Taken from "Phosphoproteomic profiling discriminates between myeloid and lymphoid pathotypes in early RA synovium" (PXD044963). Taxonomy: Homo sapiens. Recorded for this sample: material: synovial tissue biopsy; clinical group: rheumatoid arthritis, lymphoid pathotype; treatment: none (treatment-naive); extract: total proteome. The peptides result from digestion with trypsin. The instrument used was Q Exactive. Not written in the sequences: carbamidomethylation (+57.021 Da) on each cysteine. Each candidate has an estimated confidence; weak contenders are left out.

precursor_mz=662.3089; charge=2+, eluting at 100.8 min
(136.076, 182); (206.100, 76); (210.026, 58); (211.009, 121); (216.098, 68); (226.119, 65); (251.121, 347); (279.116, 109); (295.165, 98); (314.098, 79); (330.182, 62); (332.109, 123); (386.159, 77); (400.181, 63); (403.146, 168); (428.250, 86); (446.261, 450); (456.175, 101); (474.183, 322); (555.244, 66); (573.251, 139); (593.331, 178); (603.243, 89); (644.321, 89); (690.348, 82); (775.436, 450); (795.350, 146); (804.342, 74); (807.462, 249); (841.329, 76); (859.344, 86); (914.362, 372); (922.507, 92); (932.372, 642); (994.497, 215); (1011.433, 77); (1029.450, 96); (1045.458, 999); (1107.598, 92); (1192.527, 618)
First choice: DTDAAVGDNIGYI
Probability correct: 99%
Runners-up: none close
Modifications: none
Theoretical neutral mass: 1322.5990 Da
Matched intensity: 22%
Cleavages seen: 6 of 12
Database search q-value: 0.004
Source protein: Actin-related protein 2/3 complex subunit 2 (ARPC2, O15144)
Residues: 211-223
Taxon: Homo sapiens
Specificity: one end was not made by the enzyme
Stretches of unproven order: D1-D3, G7-N9, I10-G11, Y12-I13
Marked peaks:
(136.076, 182) "Imm-Y"; (206.100, 76) "?"; (210.026, 58) "?"; (211.009, 121) "?"; (216.098, 68) "?"; (226.119, 65) "?"; (251.121, 347) "?"; (279.116, 109) "?"; (295.165, 98) "y2"; (314.098, 79) "b3-H2O"; (330.182, 62) "?"; (332.109, 123) "b3"; (386.159, 77) "?"; (400.181, 63) "internal-GDNI"; (403.146, 168) "b4"; (428.250, 86) "?"; (446.261, 450) "?"; (456.175, 101) "b5-H2O"; (474.183, 322) "b5"; (555.244, 66) "b6-H2O"; (573.251, 139) "b6"; (593.331, 178) "?"; (603.243, 89) "?"; (644.321, 89) "?"; (690.348, 82) "?"; (775.436, 450) "?"; (795.350, 146) "?"; (804.342, 74) "?"; (807.462, 249) "?"; (841.329, 76) "b9-H2O"; (859.344, 86) "b9"; (914.362, 372) "?"; (922.507, 92) "?"; (932.372, 642) "?"; (994.497, 215) "?"; (1011.433, 77) "b11-H2O"; (1029.450, 96) "b11"; (1045.458, 999) "?"; (1107.598, 92) "?"; (1192.527, 618) "?"